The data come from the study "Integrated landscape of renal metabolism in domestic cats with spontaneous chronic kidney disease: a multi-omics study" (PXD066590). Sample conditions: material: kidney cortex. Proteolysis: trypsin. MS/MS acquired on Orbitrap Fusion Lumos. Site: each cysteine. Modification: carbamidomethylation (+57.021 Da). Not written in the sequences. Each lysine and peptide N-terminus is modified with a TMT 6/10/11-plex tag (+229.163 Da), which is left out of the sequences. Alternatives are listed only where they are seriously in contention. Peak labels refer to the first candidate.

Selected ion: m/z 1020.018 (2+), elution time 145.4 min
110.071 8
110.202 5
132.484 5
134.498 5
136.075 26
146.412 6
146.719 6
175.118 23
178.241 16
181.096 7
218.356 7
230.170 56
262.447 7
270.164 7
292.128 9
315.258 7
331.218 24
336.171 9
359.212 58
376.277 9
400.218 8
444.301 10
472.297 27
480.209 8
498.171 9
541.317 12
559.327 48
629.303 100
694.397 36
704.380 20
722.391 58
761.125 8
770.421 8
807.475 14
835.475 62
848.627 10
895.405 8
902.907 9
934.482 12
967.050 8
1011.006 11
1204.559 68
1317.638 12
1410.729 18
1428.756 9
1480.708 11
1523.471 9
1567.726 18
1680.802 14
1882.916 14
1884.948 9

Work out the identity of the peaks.
175.12 → y1
629.30 → y5
1204.56 → y10
1317.64 → y11
1480.71 → y12
1567.73 → y13
359.21 → b1
472.30 → b2
559.33 → b3
722.39 → b4
835.48 → b5
1410.73 → b10
541.32 → b3-H2O
704.38 → b4-H2O
331.22 → a1
444.30 → a2
694.40 → a4
807.48 → a5
1011.01 → precursor-H2O 2+
292.13 → int. YGA
136.08 → Imm-Y
230.17 → cleaved tag

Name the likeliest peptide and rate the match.
ELSYLPSLYDYGAYR
Conf.: 99%
Could also be: none found

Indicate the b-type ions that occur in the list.
b1, b2, b3, b4, b5 and b10.

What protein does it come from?
Complement component C7 (C7, A0ABI7YWA4), residues 300 to 314.

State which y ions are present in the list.
y1, y5, y10, y11, y12 and y13.